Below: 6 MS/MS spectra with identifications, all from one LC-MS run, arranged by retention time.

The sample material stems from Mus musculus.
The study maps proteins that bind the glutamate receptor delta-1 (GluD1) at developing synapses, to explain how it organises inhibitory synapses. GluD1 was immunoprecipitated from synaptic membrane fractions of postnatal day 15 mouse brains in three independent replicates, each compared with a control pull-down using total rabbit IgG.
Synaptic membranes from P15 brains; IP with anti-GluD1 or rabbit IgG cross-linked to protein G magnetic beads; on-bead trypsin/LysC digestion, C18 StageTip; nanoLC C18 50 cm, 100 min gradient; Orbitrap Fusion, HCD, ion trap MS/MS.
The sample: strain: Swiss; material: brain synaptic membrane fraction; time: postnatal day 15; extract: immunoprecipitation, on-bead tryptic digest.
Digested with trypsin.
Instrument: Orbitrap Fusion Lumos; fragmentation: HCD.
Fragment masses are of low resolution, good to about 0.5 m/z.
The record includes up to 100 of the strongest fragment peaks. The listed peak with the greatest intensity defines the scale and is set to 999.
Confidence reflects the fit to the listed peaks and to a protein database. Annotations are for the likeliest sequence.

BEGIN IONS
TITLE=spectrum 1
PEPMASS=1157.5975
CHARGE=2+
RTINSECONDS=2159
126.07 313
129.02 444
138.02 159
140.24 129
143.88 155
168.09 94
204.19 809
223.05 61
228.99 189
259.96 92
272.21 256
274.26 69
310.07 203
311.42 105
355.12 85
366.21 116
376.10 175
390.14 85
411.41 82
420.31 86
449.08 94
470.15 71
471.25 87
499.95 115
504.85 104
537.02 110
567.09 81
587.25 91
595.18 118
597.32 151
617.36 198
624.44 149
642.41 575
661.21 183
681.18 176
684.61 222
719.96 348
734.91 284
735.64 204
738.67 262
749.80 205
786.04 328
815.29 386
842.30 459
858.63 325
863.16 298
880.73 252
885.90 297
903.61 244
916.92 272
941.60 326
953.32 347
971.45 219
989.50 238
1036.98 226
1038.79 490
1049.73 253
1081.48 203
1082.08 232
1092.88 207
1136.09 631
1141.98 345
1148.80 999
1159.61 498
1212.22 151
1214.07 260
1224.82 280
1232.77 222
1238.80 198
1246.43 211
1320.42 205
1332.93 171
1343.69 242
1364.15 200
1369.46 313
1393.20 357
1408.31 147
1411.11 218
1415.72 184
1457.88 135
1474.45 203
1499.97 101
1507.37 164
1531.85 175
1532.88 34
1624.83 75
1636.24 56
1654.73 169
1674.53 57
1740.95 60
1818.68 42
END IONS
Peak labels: 390.14 = y4, 661.21 = y7, 815.29 = y9, 971.45 = y10, 916.92 = y18 2+, 595.18 = b5, 1343.69 = b12, 1740.95 = b16, 1148.80 = precursor-H2O 2+
Assignment: HSQELYATATLQRPGSLAAGSR
Confidence: highly likely, 90%
Other candidates: -

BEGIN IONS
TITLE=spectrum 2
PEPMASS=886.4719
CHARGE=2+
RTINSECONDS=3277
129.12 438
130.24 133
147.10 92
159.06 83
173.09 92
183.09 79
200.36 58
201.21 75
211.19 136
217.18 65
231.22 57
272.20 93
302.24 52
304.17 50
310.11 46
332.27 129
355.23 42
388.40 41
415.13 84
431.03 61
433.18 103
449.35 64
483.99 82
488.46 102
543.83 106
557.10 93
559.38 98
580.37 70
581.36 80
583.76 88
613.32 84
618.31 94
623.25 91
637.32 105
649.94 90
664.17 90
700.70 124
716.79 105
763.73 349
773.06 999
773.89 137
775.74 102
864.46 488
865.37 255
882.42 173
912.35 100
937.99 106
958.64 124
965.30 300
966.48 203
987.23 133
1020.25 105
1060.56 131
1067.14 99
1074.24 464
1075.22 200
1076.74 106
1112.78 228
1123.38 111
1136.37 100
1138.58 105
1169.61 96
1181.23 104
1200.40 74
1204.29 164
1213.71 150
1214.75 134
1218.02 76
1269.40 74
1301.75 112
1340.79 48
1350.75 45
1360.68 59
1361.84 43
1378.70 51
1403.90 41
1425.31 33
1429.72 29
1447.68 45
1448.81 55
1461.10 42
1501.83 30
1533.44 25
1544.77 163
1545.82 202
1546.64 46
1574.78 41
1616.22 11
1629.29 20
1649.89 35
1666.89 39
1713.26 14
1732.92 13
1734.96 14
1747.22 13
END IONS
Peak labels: 864.46 = y7, 965.30 = y8, 1112.78 = y9, 557.10 = y9 2+, 1213.71 = y10, 1360.68 = y11, 1447.68 = y12, 1544.77 = y13, 773.06 = y13 2+, 559.38 = b5, 449.35 = y3-NH3, 1429.72 = y12-H2O, 211.19 = b2-NH3, 200.36 = a2, 865.37 = y7 iso1, 966.48 = y8 iso1, 1214.75 = y10 iso1, 1361.84 = y11 iso1
Assignment: KVPSFTFTPTVTYQR
Confidence: almost certain, 99%
Other candidates: -

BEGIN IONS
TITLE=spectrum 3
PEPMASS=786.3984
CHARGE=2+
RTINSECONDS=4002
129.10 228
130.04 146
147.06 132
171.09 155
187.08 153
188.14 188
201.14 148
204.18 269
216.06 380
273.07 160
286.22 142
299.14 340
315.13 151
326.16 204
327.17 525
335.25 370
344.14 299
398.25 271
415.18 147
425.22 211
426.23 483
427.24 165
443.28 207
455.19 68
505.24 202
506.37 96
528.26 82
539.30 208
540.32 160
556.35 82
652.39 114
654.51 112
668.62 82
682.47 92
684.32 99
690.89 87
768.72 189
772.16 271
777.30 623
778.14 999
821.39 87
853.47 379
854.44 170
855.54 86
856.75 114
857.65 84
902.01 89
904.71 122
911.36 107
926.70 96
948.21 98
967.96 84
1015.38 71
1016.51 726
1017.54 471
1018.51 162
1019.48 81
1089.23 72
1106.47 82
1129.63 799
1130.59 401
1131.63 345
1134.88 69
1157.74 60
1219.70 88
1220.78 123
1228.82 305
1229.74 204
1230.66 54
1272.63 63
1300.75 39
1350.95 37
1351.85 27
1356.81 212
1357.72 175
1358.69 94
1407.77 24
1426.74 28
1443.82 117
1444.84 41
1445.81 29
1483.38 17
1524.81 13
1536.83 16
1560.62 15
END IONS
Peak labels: 147.06 = y1, 204.18 = y2, 335.25 = y3, 505.24 = y5, 652.39 = y6, 853.47 = y8, 1016.51 = y9, 1129.63 = y10, 1228.82 = y11, 1356.81 = y13, 1443.82 = y14, 216.06 = b2, 273.07 = b3, 344.14 = b4, 443.28 = b5, 556.35 = b6, 129.10 = y1-H2O, 187.08 = y2-NH3, 1426.74 = y14-NH3, 326.16 = b4-H2O, 327.17 = b4-NH3, 425.22 = b5-H2O, 426.23 = b5-NH3, 539.30 = b6-NH3, 1219.70 = b12-H2O, 1407.77 = b14-H2O, 188.14 = a2, 415.18 = a5, 528.26 = a6, 777.30 = precursor-H2O 2+, 427.24 = b5-NH3 iso1, 854.44 = y8 iso1, 1017.54 = y9 iso1, 1130.59 = y10 iso1, 1229.74 = y11 iso1, 1357.72 = y13 iso1, 1444.84 = y14 iso1
Assignment: QSGAVLYNSFGIMGK
Confidence: almost certain, 99%
Other candidates: -

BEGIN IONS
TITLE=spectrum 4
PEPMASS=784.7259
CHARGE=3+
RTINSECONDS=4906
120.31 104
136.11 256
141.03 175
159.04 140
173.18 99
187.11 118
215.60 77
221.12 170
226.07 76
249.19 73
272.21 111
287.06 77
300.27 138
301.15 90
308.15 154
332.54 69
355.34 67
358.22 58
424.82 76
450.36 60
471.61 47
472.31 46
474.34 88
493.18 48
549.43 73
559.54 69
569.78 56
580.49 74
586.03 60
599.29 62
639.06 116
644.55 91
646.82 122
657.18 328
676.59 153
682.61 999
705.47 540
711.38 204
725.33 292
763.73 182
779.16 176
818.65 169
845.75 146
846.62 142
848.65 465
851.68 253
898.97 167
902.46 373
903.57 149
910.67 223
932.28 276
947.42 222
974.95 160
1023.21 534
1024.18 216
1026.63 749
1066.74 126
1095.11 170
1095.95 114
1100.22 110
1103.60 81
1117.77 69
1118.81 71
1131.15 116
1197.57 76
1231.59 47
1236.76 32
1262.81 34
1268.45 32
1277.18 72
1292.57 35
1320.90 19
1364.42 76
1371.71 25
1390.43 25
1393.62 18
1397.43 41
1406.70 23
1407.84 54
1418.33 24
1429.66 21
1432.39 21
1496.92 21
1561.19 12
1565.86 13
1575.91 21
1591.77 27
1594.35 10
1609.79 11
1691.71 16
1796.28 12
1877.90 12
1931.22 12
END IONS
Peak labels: 450.36 = y3, 549.43 = y4, 848.65 = y7, 424.82 = y7 2+, 947.42 = y8, 474.34 = y8 2+, 1117.77 = y10, 559.54 = y10 2+, 1231.59 = y11, 1575.91 = y14, 910.67 = y16 2+, 974.95 = y17 2+, 1023.21 = y18 2+, 682.61 = y18 3+, 1066.74 = y19 2+, 711.38 = y19 3+, 1095.11 = y20 2+, 221.12 = b2, 308.15 = b3, 1292.57 = b12, 646.82 = b12 2+, 902.46 = b17 2+, 676.59 = y18-H2O 3+, 705.47 = y19-H2O 3+, 845.75 = b16 2+ or y15 2+, 120.31 = imm F, 136.11 = imm Y, 159.04 = imm W
Assignment: YGSPQEDGTWNGLVGELVFKR
Confidence: almost certain, 99%
Other candidates: -

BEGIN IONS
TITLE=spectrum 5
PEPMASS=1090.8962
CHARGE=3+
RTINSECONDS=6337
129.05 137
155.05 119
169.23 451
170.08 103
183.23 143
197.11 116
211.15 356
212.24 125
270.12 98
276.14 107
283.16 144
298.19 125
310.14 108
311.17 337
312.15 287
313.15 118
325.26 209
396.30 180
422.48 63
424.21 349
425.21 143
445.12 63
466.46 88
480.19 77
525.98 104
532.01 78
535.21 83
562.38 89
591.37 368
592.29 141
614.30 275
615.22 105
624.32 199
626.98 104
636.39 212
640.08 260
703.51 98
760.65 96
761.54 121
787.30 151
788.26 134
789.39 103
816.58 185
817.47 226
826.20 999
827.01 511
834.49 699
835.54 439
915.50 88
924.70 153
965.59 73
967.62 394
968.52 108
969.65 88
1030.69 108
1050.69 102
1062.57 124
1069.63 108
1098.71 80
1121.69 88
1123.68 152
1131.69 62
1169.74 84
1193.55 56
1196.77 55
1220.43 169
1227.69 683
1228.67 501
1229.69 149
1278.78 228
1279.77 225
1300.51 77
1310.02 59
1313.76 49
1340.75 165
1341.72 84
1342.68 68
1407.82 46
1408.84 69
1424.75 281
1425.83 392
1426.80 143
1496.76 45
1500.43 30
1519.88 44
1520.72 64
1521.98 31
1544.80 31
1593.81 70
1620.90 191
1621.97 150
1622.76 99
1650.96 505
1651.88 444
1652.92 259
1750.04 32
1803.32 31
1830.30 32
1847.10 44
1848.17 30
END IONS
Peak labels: 817.47 = y8, 1227.69 = y12, 614.30 = y12 2+, 1340.75 = y13, 1496.76 = y15, 1650.96 = y17, 826.20 = y17 2+, 1750.04 = y18, 1847.10 = y19, 624.32 = b6, 834.49 = b8, 466.46 = b9 2+, 1062.57 = b10, 532.01 = b10 2+, 1424.75 = b13, 1521.98 = b14, 761.54 = b14 2+, 1620.90 = b15, 703.51 = b7-H2O, 816.58 = b8-H2O, 1131.69 = b11-H2O, 1278.78 = b12-H2O, 1407.82 = b13-NH3, 1121.69 = a11, 835.54 = b8 iso1, 1228.67 = y12 iso1, 1341.72 = y13 iso1, 1621.97 = b15 iso1, 1651.88 = y17 iso1, 1848.17 = y19 iso1
Assignment: (-17.03)-QSPVKTPIPMSFQPVPGGVLPEALDTSHGTSI
Confidence: highly likely, 85%
Other candidates: -

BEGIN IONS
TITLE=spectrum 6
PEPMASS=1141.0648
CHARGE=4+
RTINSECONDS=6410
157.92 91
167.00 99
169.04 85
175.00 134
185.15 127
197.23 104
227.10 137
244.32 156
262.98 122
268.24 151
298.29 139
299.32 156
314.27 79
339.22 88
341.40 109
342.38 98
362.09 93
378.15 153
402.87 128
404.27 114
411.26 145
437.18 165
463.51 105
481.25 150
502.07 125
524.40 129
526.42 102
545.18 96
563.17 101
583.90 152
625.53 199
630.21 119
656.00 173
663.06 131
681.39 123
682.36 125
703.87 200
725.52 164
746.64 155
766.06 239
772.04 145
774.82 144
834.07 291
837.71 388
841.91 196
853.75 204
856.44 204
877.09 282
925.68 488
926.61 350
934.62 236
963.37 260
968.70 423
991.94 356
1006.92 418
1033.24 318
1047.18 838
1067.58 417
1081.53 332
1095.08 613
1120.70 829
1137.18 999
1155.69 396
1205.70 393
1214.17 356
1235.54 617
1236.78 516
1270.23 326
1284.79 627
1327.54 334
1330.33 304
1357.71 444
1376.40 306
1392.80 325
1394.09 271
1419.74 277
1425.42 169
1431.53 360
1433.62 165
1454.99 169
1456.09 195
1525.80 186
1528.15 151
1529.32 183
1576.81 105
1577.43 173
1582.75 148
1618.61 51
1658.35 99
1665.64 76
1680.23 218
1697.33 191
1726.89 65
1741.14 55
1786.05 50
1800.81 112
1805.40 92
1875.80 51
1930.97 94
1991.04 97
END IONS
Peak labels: 175.00 = y1, 524.40 = y4, 262.98 = y4 2+, 682.36 = y6, 463.51 = y8 2+, 583.90 = y11 2+, 1582.75 = y15, 877.09 = y17 2+, 774.82 = y22 3+, 1327.54 = y25 2+, 362.09 = b3, 834.07 = b13 2+, 1120.70 = b18 2+, 1454.99 = b24 2+, 1419.74 = b11-H2O, 925.68 = y8 or y18 2+, 1235.54 = b20 2+ or y23 2+
Assignment: TFLQELERYKEDNIELAFDDLEPVADDSVAAVDQASHLVR
Confidence: highly likely, 90%
Other candidates: -